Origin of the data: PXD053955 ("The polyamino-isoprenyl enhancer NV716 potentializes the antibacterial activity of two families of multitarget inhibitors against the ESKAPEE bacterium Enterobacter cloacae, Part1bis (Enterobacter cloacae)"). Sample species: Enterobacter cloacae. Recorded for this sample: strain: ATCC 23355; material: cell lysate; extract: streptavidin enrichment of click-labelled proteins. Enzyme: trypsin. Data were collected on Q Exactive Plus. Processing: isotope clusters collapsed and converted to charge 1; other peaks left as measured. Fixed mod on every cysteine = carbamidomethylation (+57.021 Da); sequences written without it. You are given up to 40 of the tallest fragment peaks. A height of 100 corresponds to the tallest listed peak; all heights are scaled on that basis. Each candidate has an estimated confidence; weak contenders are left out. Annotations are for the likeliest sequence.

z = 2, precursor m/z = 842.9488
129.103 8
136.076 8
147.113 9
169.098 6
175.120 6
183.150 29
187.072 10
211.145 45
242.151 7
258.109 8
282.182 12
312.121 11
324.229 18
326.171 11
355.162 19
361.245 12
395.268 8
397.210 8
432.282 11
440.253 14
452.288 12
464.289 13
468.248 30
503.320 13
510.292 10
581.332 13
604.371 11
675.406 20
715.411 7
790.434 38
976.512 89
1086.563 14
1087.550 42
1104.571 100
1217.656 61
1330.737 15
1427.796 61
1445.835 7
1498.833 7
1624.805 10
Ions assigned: 147.113 is y1 +K, 361.245 is y3 +TL, 432.282 is y4 +A, 503.320 is y5 +A, 604.371 is y6 +T, 675.406 is y7 +A, 790.434 is y8 +D, 976.512 is y9 +W, 1104.571 is y10 +Q, 1217.656 is y11 +I, 1330.737 is y12 +L, 1427.796 is y13 +P, 1498.833 is y14 +A, 187.072 is b2 +AD, 258.109 is b3 +A, 355.162 is b4 +P, 468.248 is b5 +L, 581.332 is b6 +I, 129.103 is y1-H2O, 1086.563 is y10-H2O, 1087.550 is y10-NH3, 440.253 is a5, 169.098 is internal AP, 183.150 is internal PL-CO, 211.145 is internal PL, 242.151 is internal IQ, 282.182 is internal APL, 324.229 is internal PLI, 395.268 is internal APLI, 397.210 is internal DAPL, 452.288 is internal PLIQ
Call: ADAPLIQWDATAATLK
Match confidence: 0.99
Next best: none in contention
Chemical formula: C76H121N19O24 | Theoretical neutral mass: 1683.8832 Da | Share of listed intensity explained: 90% | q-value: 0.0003 | Organism: Enterobacter cloacae | Observed mass: 1683.883 Da